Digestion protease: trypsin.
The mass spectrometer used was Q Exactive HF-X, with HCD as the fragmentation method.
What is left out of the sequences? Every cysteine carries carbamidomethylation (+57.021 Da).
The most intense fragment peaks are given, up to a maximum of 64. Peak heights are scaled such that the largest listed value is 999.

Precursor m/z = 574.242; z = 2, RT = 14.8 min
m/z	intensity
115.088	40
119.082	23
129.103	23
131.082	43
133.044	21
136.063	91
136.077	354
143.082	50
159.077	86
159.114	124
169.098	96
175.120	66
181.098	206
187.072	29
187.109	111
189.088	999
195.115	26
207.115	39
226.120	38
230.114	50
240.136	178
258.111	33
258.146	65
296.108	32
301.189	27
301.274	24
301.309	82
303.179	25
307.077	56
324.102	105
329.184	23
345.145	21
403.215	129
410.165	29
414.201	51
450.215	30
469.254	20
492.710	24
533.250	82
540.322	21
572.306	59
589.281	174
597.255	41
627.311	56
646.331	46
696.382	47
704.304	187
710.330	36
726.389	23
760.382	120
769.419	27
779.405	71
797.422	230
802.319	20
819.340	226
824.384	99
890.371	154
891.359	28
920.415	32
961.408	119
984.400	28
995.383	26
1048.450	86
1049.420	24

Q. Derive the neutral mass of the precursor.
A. It comes to 1146.469 Da, via (m/z − 1.00728) × 2.

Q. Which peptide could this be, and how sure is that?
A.
1. YCNLM[Oxidation]M[Oxidation]QR, near certain

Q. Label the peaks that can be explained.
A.
ion	m/z
C(cam) immonium	133.044
Y immonium	136.077
y(1)	175.120
a(2)	296.108
y(2)	303.179
b(2)	324.102
y(3)	450.215
y(7)++	492.710
y(4)-CH4SO	533.250
y(4)	597.255
y(5)-CH4SO	646.331
y(5)	710.330
y(6)-CH4SO	760.382
y(6)	824.384
y(7)-CH4SO	920.415
y(7)	984.400
Probable co-eluting peptide: VSAADNGEPMR [z=2] - b(2) 187.109, b(3) 258.146, b(4) 329.184, y(3) 403.215, y(5) 589.281